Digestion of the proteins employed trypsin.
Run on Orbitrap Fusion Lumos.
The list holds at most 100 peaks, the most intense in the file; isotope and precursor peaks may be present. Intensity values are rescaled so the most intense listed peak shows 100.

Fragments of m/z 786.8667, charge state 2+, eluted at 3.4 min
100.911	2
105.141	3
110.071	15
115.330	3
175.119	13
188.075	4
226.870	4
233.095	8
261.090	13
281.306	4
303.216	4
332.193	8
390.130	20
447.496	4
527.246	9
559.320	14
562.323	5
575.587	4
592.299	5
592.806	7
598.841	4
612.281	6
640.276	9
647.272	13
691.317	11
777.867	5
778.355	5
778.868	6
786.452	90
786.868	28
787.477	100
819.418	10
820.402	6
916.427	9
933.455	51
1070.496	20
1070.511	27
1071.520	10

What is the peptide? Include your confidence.
MEELHNQEMQKR (confidence 99%)

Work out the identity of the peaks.
110.07 = imm. H, 175.12 = y1, 233.10 = a2, 261.09 = b2, 303.22 = y2, 390.13 = b3, 527.25 = y8-NH3++, 562.32 = y4, 592.30 = y9++, 592.81 = y9++ isotope, 612.28 = a5, 640.28 = b5, 777.87 = parent-H2O++, 778.36 = parent-NH3++, 786.87 = parent++, 819.42 = y6, 916.43 = y7-NH3, 933.46 = y7, 1070.51 = y8, 1071.52 = y8 isotope

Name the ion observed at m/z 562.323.
The peak at m/z 562.323 is the ion y4, which here means the last 4 residues (MQKR), charge 1+.

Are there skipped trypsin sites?
Cleavage was missed after K11, for a total of 1.